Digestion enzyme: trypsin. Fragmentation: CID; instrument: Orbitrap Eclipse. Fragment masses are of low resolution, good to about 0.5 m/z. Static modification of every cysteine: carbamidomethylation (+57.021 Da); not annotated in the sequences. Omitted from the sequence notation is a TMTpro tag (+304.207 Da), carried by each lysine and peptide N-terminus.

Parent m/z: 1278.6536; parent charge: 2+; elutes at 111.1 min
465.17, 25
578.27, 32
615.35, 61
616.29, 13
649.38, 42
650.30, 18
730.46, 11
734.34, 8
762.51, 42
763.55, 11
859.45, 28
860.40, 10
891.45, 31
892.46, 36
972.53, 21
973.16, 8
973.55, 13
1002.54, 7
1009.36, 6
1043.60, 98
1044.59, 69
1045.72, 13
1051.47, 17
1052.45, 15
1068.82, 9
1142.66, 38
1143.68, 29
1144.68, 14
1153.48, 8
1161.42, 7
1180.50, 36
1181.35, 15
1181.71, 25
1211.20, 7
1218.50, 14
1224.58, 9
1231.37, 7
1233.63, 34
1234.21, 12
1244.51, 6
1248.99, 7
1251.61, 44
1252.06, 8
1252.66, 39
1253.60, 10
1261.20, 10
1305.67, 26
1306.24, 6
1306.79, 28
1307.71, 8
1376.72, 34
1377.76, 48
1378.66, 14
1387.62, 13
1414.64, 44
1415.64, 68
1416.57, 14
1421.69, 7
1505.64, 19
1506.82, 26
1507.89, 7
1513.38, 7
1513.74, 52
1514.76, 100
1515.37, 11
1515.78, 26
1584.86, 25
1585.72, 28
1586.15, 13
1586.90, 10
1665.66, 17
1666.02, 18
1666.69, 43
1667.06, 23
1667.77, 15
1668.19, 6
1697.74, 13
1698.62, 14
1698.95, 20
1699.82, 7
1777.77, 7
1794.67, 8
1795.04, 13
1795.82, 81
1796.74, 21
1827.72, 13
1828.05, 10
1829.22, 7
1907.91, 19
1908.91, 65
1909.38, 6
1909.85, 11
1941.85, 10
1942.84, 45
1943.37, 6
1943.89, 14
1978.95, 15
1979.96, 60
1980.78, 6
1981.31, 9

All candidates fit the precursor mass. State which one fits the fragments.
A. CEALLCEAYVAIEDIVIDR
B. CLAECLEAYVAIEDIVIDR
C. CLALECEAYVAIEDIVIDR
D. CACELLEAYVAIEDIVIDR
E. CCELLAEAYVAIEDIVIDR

C (CLALECEAYVAIEDIVIDR).

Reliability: 99%
Labelled peaks: 465.17 b1; 578.27 b2; 615.35 y5; 616.29 y5 M+1; 649.38 b3; 650.30 b3 M+1; 730.46 y6; 762.51 b4; 763.55 b4 M+1; 859.45 y7; 860.40 y7 M+1; 891.45 b5; 972.53 y8; 1043.60 y9; 1044.59 y9 M+1; 1051.47 b6; 1142.66 y10; 1143.68 y10 M+1; 1180.50 b7; 1181.35 b7 M+1; 1233.63 b8-H2O; 1251.61 b8; 1305.67 y11; 1376.72 y12; 1414.64 b9; 1505.64 y13; 1513.74 b10; 1584.86 b11; 1585.72 b11 M+1; 1665.66 y14; 1697.74 b12; 1698.62 b12 M+1; 1777.77 y15-NH3; 1907.91 y16; 1941.85 b14; 1978.95 y17